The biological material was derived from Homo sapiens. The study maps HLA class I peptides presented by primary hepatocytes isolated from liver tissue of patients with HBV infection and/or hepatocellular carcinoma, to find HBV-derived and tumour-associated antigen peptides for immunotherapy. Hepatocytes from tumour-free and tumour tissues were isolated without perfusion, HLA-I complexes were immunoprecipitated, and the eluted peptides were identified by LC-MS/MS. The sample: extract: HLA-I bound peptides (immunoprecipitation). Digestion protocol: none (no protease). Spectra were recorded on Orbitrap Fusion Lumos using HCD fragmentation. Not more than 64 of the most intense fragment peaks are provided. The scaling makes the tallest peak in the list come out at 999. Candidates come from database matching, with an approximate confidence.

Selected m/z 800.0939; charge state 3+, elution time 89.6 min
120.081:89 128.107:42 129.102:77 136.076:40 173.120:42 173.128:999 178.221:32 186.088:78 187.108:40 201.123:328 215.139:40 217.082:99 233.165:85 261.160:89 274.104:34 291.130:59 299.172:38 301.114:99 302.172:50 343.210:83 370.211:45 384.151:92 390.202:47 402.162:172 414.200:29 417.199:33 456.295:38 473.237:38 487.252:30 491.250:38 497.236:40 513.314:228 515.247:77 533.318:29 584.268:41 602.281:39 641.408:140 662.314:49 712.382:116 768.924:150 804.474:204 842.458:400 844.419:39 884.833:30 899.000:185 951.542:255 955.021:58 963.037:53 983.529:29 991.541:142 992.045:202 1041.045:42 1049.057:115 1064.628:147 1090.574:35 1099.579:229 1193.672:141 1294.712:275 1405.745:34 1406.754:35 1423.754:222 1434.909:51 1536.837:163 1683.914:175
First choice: SITDGQIFLETELFYKGIRPA
Reliability: confident, 99%
Other candidates: none
Modifications: none
Error: +0.8 ppm
Share of listed intensity explained: 88%
Cleavages seen: 18 of 20
Peak assignments: a2 173.13 | y14++ 842.46 | b2 201.12 | y11 1294.71 | y8 951.54 | y19++ 1099.58 | y5 513.31 | y12 1423.75 | y7 804.47 | y17++ M+1 992.05 | y15++ 899.00 | y14 1683.91 | int TDGQ 402.16 | y13 1536.84 | y13++ 768.92 | y9 1064.63 | y17++ 991.54 | y10 1193.67 | y6 641.41 | y12++ 712.38 | y18++ 1049.06 | int DGQ 301.11 | int TD 217.08 | int IF 261.16 | imm(F) 120.08 | int IF-CO 233.17 | y3 343.21 | int GQ 186.09 | y16++ 963.04 | b3 302.17 | int FLE 390.20 | b6-H2O 584.27 | int IT 215.14 | y2 187.11 | imm(Y) 136.08 | b6 602.28 | b8-H2O 844.42 | int GQI 299.17 | int FLET 491.25 | y4 456.30 | y19-H2O++ 1090.57 | y12-H2O M+1 1406.75 | int TDG 274.10 | y12-H2O 1405.75 | b4 417.20 | int DGQI 414.20